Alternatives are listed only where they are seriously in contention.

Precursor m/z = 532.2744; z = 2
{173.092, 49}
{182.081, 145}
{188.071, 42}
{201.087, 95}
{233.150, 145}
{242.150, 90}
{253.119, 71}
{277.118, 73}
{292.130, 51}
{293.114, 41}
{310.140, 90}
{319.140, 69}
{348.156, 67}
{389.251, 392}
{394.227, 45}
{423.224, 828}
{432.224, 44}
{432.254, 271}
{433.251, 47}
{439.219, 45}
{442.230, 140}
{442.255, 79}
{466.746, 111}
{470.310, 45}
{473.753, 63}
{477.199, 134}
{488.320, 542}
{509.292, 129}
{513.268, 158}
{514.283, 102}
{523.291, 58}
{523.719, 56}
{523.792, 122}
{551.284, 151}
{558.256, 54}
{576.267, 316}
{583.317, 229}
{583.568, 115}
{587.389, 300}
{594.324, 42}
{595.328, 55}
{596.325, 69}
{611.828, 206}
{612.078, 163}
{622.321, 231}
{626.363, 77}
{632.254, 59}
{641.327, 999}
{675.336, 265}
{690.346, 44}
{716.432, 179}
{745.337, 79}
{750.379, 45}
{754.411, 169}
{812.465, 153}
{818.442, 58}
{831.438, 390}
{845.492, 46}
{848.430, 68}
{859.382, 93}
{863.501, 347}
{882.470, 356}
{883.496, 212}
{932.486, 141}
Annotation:
182.08	y1
310.14	y2
423.22	y3
551.28	y4
622.32	y5
750.38	y6
201.09	b2
442.23	b4
513.27	b5
641.33	b6
754.41	b7
882.47	b8
292.13	y2-18
293.11	y2-17
173.09	a2
ID: AELQAQIQY
Est. probability: 99%
Other possibilities: none
Molecular formula: C47H74N12O16
Calculated mass: 1062.5346 Da
Precursor mass error: -0.3 ppm
Matched intensity: 35%
Cleavages seen: 7 of 8
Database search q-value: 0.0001
Source protein: Neurofilament light polypeptide (NEFL, P07196)
Protein's organism: Homo sapiens
Observed mass: 1062.534 Da
Order not shown by the fragments: A1-E2
Probably co-isolated: AEFEVVRTI/2 at m/z 532.29, with y2 233.15, b3 348.16, y3 389.25, b4 477.20, y4 488.32, b5 576.27, y5 587.39, b6 675.34, y6 716.43, b7 831.44, y7 863.50, b8 932.49

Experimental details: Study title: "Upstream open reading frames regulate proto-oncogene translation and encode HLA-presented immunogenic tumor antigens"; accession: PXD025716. The sample was obtained from Homo sapiens. Conditions of this sample: material: CD34-enriched hematopoietic progenitor cells from mobilized blood; clinical group: benign (no hematological malignancy); extract: HLA class I peptides (W6/32 immunoaffinity); method: nano-LC-MS/MS, Orbitrap Fusion Lumos, CID, positive. Digestion protocol: none (no protease). Fragmentation | CID.